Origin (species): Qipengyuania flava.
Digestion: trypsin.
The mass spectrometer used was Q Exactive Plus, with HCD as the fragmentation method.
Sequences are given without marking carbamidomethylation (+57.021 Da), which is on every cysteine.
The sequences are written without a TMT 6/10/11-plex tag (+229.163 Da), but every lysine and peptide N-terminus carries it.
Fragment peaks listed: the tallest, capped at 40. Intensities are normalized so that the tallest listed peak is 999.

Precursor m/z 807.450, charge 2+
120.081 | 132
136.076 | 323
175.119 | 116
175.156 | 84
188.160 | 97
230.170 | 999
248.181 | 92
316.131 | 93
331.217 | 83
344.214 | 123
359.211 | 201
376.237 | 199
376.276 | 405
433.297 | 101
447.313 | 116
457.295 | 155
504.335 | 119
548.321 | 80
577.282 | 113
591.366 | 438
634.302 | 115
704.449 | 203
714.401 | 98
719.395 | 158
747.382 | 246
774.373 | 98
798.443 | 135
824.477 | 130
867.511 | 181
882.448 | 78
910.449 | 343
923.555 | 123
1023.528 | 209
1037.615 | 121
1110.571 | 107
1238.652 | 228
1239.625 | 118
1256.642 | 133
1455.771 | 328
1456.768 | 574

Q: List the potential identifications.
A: {"EW(+31.99)GLYISQK": "high"}

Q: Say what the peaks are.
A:
ion	m/z
y1	376.28
y2	504.34
y3	591.37
y4	704.45
y5	867.51
y7	1037.62
b1	359.21
b2	577.28
b3	634.30
b4	747.38
b5	910.45
b6	1023.53
b7	1110.57
y4-NH3(2+)	344.21
y8-NH3	1238.65
a1	331.22
a4	719.40
a5	882.45
precursor-H2O(2+)	798.44
imm Y	136.08
cleaved tag	230.17